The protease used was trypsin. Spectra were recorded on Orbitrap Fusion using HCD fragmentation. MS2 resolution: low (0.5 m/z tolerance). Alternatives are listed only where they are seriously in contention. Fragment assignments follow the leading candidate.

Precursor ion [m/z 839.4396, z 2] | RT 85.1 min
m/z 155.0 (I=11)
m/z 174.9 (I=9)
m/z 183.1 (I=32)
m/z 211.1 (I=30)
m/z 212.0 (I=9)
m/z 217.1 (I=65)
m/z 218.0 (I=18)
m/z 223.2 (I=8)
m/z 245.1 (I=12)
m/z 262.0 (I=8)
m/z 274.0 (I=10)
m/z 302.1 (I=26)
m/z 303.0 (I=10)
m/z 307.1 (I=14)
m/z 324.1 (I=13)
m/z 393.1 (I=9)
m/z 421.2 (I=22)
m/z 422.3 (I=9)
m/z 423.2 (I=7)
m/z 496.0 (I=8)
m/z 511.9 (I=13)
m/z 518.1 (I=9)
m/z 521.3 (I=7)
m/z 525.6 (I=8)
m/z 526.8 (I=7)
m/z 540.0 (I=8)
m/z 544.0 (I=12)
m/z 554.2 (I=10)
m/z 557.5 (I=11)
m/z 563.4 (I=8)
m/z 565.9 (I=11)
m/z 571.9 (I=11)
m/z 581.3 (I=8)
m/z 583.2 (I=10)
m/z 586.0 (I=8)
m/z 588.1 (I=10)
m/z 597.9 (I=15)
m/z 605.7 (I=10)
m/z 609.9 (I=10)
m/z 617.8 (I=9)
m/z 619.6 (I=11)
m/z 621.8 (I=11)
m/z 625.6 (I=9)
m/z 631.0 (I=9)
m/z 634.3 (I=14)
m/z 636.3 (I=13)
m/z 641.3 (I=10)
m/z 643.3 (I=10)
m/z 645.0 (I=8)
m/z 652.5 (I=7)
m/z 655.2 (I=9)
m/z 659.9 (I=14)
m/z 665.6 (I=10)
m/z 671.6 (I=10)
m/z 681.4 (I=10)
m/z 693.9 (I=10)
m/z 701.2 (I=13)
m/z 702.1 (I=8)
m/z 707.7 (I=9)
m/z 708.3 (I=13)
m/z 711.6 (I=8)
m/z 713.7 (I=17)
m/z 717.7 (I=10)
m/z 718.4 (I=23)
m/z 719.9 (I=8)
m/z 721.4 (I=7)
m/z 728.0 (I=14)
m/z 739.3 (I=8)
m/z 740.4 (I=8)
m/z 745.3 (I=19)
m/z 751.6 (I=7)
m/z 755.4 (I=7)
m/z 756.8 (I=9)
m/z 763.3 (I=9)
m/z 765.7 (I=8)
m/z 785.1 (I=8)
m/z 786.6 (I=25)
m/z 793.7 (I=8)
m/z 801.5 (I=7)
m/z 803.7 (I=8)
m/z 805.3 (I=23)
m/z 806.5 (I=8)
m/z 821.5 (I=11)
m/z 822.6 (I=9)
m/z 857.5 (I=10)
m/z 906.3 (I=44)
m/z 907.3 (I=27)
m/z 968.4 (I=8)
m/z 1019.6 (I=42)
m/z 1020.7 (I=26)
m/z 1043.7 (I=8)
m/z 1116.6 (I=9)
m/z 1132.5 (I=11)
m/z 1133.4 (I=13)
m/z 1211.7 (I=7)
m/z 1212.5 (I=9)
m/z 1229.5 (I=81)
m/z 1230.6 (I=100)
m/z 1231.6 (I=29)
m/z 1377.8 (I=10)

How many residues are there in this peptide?
It has 15 residues.

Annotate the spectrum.
y1 +R at 174.9 | y2 +S at 262.0 | y3 +M at 393.1 | y6 +PVE at 718.4 | y7 +S at 805.3 | y8 +T at 906.3 | y9 +L at 1019.6 | y10 +L at 1132.5 | y11 +P at 1229.5 | y14++ +GPF at 765.7 | b3 +FGP at 302.1 | y2-NH3 at 245.1 | y11-H2O at 1211.7 | b6-H2O at 641.3 | b7-NH3 at 755.4 | a3 at 274.0 | a4 at 421.2 | y7 M+1 at 806.5 | y8 M+1 at 907.3 | y9 M+1 at 1020.7

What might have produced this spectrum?
FGPFPLLTSPVEMSR
Match confidence: firm, 99%

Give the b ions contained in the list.
b3.

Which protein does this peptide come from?
Transcription factor SPATULA (SPT, Q9FUA4), residues 323 to 337; number of other genes with the same peptide: 3.

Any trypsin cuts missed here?
There are none.